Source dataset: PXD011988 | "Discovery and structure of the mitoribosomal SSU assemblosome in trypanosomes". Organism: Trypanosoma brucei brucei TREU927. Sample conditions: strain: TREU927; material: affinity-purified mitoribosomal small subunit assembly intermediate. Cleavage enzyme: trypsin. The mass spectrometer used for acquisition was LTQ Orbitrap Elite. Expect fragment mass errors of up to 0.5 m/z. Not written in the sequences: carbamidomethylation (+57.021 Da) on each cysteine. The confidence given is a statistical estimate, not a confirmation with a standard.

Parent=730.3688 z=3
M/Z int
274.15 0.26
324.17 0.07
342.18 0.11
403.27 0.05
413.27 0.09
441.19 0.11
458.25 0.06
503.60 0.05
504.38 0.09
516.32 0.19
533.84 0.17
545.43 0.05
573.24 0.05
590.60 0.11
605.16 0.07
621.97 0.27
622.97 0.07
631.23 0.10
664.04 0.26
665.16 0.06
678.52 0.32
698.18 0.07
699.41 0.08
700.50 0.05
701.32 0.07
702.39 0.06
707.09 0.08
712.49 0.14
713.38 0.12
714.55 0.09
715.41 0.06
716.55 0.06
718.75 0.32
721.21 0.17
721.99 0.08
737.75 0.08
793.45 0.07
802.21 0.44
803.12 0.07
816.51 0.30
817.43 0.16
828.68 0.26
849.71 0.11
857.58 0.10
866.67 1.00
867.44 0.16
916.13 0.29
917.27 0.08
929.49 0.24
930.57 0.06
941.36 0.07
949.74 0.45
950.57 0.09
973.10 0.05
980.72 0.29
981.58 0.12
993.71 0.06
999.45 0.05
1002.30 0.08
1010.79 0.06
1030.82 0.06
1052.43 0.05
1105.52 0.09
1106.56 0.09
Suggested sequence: QTEVEEFFLHLGQDIEVR 99%
Formula: C98H149N25O32; Error: +2.1 ppm; Matched intensity: 61%; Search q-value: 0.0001; Observed mass: 2188.085 Da; Residues the ladder does not order: Q1-T2, G12-D14, V17-R18
Fragment matches:
mz,ion
274.15,y2
403.27,y3
516.32,y4
816.51,y7
929.49,y8
533.84,y9(2+)
590.60,y10(2+)
664.04,y11(2+)
737.75,y12(2+)
802.21,y13(2+)
866.67,y14(2+)
916.13,y15(2+)
980.72,y16(2+)
458.25,b4
857.58,y14-H2O(2+)
342.18,b3-NH3
441.19,b4-NH3
1105.52,b9-H2O
621.97,b10-H2O(2+)
678.52,b11-H2O(2+)
707.09,b12-H2O(2+)
949.74,b16-H2O(2+)
631.23,y5 or b10(2+)
817.43,y7+i
930.57,y8+i